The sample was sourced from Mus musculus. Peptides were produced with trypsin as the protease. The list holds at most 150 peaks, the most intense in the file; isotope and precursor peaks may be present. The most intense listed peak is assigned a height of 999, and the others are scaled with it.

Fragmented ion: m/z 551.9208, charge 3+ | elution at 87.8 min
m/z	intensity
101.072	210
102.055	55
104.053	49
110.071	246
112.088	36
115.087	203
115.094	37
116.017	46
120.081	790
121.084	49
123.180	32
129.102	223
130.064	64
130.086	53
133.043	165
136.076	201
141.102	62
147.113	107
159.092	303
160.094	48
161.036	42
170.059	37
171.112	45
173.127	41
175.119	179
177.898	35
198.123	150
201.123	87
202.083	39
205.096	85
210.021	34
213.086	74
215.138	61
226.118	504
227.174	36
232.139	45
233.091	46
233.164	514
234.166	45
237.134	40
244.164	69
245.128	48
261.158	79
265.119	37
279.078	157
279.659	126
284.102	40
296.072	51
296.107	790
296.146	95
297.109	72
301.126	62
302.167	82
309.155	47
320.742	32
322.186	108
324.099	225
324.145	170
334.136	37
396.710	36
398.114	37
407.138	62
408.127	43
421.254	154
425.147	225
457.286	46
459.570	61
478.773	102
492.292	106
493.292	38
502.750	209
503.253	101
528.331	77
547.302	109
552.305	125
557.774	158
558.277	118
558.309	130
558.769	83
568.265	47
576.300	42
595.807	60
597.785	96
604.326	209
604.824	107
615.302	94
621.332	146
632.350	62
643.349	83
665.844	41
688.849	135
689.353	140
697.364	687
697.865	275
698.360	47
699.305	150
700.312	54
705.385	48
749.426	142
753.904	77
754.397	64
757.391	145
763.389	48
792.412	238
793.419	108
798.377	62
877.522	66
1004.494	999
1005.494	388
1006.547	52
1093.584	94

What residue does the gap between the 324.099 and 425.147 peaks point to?
Gap: 101.048 | Match: threonine (T) | Residue mass: 101.048

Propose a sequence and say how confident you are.
C[Carbamidomethyl]YTPQPDSFHVFR
Confidence: very strong, 99%

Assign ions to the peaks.
Q immonium = 101.072; H immonium = 110.071; R-NH3 immonium = 112.088; F immonium = 120.081; F immonium isotope = 121.084; a1 = 133.043; Y immonium = 136.076; y1 = 175.119; internal PQ-CO = 198.123; internal PD = 213.086; internal PQ = 226.118; internal HV = 237.134; internal YT = 265.119; y4^2 = 279.659; a2 = 296.107; a2 isotope = 297.109; y2 = 322.186; b2 = 324.099; y6^2 = 396.710; b3-H2O = 407.138; y3 = 421.254; b3 = 425.147; y8^2 = 502.750; y8^2 isotope = 503.253; y9-H2O^2 = 557.774; y9-H2O^2 isotope = 558.277; y4 = 558.309; y10^2 = 615.302; y5 = 705.385; y6 = 792.412; y6 isotope = 793.419; y8 = 1004.494; y8 isotope = 1005.494
Probable second peptide in the scan: HWPFMVVNDAGRPK, charge 3, m/z 551.95; its peaks: y1 = 147.113; y2 = 244.164; b2 = 324.145; y4 = 457.286; b4 = 568.265; y6 = 643.349; b5 = 699.305; y7 = 757.391; b6 = 798.377